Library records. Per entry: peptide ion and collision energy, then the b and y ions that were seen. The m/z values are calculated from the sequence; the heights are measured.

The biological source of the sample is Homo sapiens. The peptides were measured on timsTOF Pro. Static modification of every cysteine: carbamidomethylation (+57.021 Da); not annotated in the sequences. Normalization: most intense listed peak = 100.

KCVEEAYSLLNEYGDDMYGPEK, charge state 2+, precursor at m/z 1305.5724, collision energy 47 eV
373.208: 84 = y3, 388.201: 22 = b3,
430.230: 75 = y4, 593.293: 100 = y5,
717.324: 20 = b6, 1307.630: 57 = b11,
1417.558: 20 = y12

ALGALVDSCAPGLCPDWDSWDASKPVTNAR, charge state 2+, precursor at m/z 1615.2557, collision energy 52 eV
426.271: 100 = b5, 657.368: 31 = y6,
872.495: 29 = y8, 943.532: 57 = y9,
1225.625: 24 = b13, 1331.670: 62 = y12

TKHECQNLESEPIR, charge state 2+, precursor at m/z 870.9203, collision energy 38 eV
230.150: 65 = b2, 288.203: 78 = y2,
367.209: 13 = b3, 496.251: 100 = b4,
601.330: 43 = y5, 898.384: 49 = b7,
957.500: 75 = y8, 1245.589: 66 = y10

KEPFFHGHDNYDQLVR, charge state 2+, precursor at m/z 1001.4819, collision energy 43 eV
515.330: 92 = y4, 649.334: 51 = b5,
786.393: 58 = b6, 843.415: 66 = b7,
1022.490: 43 = y8, 1095.501: 100 = b9,
1216.571: 49 = y10

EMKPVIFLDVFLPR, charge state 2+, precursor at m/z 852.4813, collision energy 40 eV
261.090: 82 = b2, 272.172: 52 = y2,
385.256: 28 = y3, 389.185: 69 = b3,
486.238: 11 = b4, 532.324: 49 = y4,
585.307: 100 = b5, 631.393: 79 = y5,
698.391: 58 = b6, 746.420: 47 = y6,
845.459: 11 = b7, 859.504: 55 = y7,
958.543: 26 = b8, 1006.572: 94 = y8,
1073.570: 26 = b9, 1119.656: 65 = y9,
1172.638: 40 = b10, 1218.724: 12 = y10,
1315.777: 83 = y11

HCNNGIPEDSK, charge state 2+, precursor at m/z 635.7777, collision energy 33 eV
298.097: 33 = b2, 349.172: 17 = y3,
412.140: 65 = b3, 478.214: 38 = y4,
526.183: 38 = b4, 575.267: 100 = y5,
583.204: 39 = b5, 696.288: 47 = b6,
1037.411: 15 = b9, 1133.489: 17 = y10